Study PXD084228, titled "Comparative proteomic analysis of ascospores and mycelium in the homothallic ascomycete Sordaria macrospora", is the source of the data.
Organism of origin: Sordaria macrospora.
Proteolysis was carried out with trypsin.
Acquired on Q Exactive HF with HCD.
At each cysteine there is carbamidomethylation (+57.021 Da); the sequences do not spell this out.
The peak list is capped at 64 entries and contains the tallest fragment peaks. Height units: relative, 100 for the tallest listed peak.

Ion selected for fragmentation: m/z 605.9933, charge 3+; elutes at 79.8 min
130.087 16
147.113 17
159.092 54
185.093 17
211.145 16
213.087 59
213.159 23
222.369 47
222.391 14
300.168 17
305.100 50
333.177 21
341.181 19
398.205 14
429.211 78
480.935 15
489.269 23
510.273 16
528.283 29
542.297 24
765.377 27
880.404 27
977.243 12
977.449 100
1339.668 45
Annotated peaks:
147.113  y1
333.177  y3
489.269  y5
765.377  y7
880.404  y8
977.449  y9
429.211  b3
542.297  b4
130.087  y1-NH3
185.093  PD-CO internal
213.087  PD internal
213.159  LV internal
300.168  WL internal
528.283  EWLV internal
159.092  imm(W)
Call: IEWLVVVPDFEGVGEK - 0.98
Mods: none | Formula: C86H130N18O25 | Monoisotopic mass: 1814.9455 Da | Cleavages seen: 8 of 15 | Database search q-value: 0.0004 | From protein: YCII-related domain-containing protein (SMACR_05525, A0A8S8ZXJ2) | Residues: 76-91 | Precursor neutral mass: 1814.958 Da | Residues whose order the peaks leave open: I1-W3, F10-E11, G12-V13, G14-E15